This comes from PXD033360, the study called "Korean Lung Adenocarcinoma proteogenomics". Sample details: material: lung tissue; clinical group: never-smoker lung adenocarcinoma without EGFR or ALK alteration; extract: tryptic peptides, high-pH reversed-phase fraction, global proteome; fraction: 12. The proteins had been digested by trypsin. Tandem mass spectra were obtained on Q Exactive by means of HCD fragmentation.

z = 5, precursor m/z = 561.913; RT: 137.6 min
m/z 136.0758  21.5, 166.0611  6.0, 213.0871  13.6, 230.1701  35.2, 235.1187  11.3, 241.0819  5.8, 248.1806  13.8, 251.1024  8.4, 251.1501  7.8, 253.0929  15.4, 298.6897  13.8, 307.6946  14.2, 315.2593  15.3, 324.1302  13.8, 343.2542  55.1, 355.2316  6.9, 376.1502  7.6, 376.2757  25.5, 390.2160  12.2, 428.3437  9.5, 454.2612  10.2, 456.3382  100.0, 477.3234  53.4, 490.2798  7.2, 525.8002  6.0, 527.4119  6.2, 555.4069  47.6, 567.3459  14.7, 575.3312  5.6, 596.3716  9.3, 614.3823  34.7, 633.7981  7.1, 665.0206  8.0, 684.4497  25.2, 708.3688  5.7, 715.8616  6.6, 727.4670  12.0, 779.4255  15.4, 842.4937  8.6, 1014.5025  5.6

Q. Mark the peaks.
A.
376.2757 y1+ +K(+229.16)
477.3234 y2+ +T
614.3823 y3+ +H
307.6946 y3++
727.4670 y4+ +I
842.4937 y5+ +D
490.2798 y6++ +H
525.8002 y7++ +A
575.3312 y8++ +V
665.0206 y15+++
343.2542 b1+ +(+229.16)-L
456.3382 b2+ +L
555.4069 b3+ +V
684.4497 b4+ +E
715.8616 b10++
596.3716 y3-H2O+
298.6897 y3-H2O++
355.2316 y4-H2O++
315.2593 a1+
428.3437 a2+
527.4119 a3+
251.1501 internal-IH
253.0929 internal-HD
324.1302 internal-AHD
230.1701 whole tag

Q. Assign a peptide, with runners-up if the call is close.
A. (+229.16)-LLVEEGC(+57.02)EDRILVAHDIHTK(+229.16)
ID confidence: secure